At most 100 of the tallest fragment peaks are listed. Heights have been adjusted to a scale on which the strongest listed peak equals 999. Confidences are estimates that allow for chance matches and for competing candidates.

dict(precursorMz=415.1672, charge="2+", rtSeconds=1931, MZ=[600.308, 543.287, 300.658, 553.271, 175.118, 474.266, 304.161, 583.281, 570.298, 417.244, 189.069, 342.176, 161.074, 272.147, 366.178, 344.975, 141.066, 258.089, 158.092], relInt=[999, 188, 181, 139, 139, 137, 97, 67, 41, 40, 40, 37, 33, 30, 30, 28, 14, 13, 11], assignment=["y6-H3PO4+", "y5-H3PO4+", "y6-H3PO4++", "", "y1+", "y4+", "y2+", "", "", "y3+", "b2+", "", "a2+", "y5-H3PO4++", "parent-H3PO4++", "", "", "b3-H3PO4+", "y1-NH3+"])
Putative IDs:
1. MGS(+79.97)GIER: 99%
Formula: C29H53N10O14PS
Monoisotopic mass: 828.3201 Da
Precursor error: -0.3 ppm
Bonds covered: 5 of 6
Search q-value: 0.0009
Source protein: Heterogeneous nuclear ribonucleoprotein M (HNRNPM, P52272)
Organism: Homo sapiens
Precursor neutral mass: 828.320 Da

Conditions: This one is from Homo sapiens. The sample: material: cancer cell line. Digestion protease: trypsin. Instrument used: Q Exactive Plus.